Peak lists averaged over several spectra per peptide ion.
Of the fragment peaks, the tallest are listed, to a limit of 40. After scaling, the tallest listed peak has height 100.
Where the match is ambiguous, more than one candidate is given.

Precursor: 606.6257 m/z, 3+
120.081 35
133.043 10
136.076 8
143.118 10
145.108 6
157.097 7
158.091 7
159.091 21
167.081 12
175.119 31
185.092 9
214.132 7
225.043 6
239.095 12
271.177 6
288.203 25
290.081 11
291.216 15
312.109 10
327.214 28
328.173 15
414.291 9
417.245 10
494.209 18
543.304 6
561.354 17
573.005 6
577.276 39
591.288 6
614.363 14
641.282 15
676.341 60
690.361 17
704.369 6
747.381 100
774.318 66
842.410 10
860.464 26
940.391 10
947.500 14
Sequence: (+144.10)-S(+79.97)LSFDPSLGLC(+57.02)ELR
Probability: 0.98
Next best: n/a
Cleavages seen: 10 of 13
Protein's organism: Mus musculus
Residues whose order the peaks leave open: L2-D5
Peaks accounted for: 175.119 (y1), 288.203 (y2), 417.245 (y3), 577.276 (y4), 690.361 (y5), 747.381 (y6), 860.464 (y7), 947.500 (y8), 312.109 (b1), 774.318 (b5), 158.091 (y1-NH3), 271.177 (y2-NH3), 327.214 (b2-H3PO4), 494.209 (b3-H2O), 641.282 (b4-H2O), 676.341 (b5-H3PO4), 940.391 (b7-H2O), 157.097 (int. PS-CO), 167.081 (int. PS-H2O), 185.092 (int. PS), 290.081 (int. C(+57.02)E), 120.081 (immonium F), 133.043 (immonium C(cam)), 145.108 (cleaved tag)

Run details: Source species: Mus musculus. MS2 fragmentation method: HCD.